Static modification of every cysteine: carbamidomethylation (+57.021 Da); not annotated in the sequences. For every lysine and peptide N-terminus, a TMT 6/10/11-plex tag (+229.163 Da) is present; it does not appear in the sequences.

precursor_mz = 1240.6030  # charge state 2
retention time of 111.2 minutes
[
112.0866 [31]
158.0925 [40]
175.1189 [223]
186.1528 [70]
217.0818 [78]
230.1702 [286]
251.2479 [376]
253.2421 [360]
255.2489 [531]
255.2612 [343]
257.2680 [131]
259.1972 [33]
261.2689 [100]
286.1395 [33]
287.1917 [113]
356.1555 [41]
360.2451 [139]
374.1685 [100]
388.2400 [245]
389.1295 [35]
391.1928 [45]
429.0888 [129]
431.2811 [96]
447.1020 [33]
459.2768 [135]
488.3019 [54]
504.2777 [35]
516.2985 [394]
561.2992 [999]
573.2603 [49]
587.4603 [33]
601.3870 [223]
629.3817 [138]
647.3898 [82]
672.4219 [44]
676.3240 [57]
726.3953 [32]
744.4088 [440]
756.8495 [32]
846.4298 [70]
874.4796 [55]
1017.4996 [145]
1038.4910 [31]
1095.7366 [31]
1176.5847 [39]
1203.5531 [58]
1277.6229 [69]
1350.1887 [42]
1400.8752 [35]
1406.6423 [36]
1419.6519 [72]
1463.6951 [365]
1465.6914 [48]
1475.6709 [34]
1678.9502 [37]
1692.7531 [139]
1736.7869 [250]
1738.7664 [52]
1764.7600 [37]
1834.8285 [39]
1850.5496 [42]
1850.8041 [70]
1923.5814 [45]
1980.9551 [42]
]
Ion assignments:
175.1189  y1
391.1928  y3
504.2777  y4
561.2992  y5
676.3240  y6
846.4298  y8
1176.5847  y11
1277.6229  y12
1463.6951  y14
1736.7869  y17
287.1917  b1
388.2400  b2
459.2768  b3
516.2985  b4
629.3817  b5
744.4088  b6
1017.4996  b9
158.0925  y1-17
374.1685  y3-17
726.3953  b6-18
259.1972  a1
360.2451  a2
431.2811  a3
488.3019  a4
601.3870  a5
217.0818  internal-TD
286.1395  internal-GLN(+0.98)
389.1295  internal-N(+0.98)GTD
112.0866  imm R-17
230.1702  tag ion
Sequence: GTAGLN(+0.98)GTDGETTTQGLDGLSER
Assignment confidence: 0.99
Mods: deamidation on N6 | Calculated mass: 2479.1877 Da | Mass error: +1.5 ppm | Bond coverage: 15 of 22 | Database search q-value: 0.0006 | Order taken from the database: G7-D9, G10-E11, T13-Q15, G16-L17, S21-E22

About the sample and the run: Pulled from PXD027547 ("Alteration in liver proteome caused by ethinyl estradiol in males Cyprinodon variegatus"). The sample originates from Cyprinodon variegatus. Sample details: run type: fraction series; material: liver; sex: male; TMT mix: 5 ethinyl estradiol 100 ng/L pools and 5 solvent control (DMSO) pools; time: 7 days exposure. Protease used: trypsin. MS instrument: LTQ Orbitrap Elite.